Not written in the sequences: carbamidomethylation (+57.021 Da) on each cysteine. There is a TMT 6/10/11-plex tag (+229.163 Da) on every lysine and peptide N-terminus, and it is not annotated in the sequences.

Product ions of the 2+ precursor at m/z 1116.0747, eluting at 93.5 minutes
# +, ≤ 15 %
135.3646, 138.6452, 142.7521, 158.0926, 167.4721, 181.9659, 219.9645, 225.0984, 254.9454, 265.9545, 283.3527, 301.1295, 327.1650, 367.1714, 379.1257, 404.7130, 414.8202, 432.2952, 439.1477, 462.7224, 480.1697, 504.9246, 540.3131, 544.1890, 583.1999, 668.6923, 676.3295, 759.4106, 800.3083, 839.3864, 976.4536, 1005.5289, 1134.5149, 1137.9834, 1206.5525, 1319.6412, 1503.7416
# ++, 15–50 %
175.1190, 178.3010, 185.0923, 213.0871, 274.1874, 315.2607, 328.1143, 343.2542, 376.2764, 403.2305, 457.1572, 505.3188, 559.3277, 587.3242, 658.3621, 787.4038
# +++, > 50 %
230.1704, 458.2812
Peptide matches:
  IDEAEPLNDEELEEK [99%]
Mods: only the fixed ones | Chemical formula: C90[13C]8H157N19[15N]2O37 | Monoisotopic mass: 2230.1258 Da | Backbone bonds with an ion: 8 of 14 | Source protein: SWI/SNF-related matrix-associated actin-dependent regulator of chromatin subfamily A member 5 (Smarca5, Q91ZW3) | Position in protein: 819-833 | Measured neutral mass: 2230.135 Da
Fragment annotation: 230.17 intact tag | 315.26 a1 | 343.25 b1 | 376.28 y1 | 458.28 b2 | 505.32 y2 | 559.33 a3 | 587.32 b3 | 658.36 b4 | 759.41 a5 | 787.40 b5 | 1005.53 y6

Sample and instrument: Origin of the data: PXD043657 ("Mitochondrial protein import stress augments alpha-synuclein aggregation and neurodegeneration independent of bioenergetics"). The analysed material came from Mus musculus. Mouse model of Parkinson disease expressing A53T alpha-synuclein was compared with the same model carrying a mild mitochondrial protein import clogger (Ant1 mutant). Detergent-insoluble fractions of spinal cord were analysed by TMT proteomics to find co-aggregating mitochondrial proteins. The sample: material: spinal cord, Triton X-100 insoluble fraction; extract: 0.5% Triton X-100 insoluble fraction. Enzyme: trypsin. MS used: Orbitrap Fusion Lumos.